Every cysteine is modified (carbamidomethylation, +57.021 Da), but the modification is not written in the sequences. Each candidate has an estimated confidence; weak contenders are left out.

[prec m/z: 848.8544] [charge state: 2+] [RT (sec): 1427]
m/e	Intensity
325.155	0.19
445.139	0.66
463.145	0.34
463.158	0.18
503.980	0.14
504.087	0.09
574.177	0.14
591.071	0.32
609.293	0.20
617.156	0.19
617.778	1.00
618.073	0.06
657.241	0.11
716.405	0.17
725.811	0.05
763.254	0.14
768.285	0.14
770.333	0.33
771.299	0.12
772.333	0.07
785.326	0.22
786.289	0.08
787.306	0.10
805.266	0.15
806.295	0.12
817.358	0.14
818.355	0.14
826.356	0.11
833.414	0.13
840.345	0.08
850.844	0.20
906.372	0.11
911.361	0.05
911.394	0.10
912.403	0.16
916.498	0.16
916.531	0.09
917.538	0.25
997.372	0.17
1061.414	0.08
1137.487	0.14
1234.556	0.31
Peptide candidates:
#1 EGEM(+15.99)PPEAACAEAYR (0.90)
Elemental formula: C69H105N19O27S2
Monoisotopic mass: 1695.6869 Da
Precursor error: +4.3 ppm
Intensity explained: 34%
Backbone bonds with an ion: 4 of 14
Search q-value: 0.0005
Source protein: Regulator of CtrA degradation RcdA (rcdA, A0A0H3CD07)
Location: 89-103
Species: Caulobacter vibrioides
Measured neutral mass: 1695.694 Da
Residues whose order the peaks leave open: E1-M4, P6-E7, A8-C10, A11-R15
Ion assignments: 617.778 = y11++, 445.139 = b4-H2O+, 463.145 = b4+, 609.293 = y5+, 1137.487 = y10+, 768.285 = b7-H2O+, 911.394 = y8+, 786.289 = b7+

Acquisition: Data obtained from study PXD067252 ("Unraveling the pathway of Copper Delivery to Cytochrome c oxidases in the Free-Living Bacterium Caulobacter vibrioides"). The sample was taken from Caulobacter vibrioides NA1000. Conditions of this sample: strain: NA1000; material: whole cells. Digestion was done with trypsin. The instrument in this experiment was timsTOF Pro.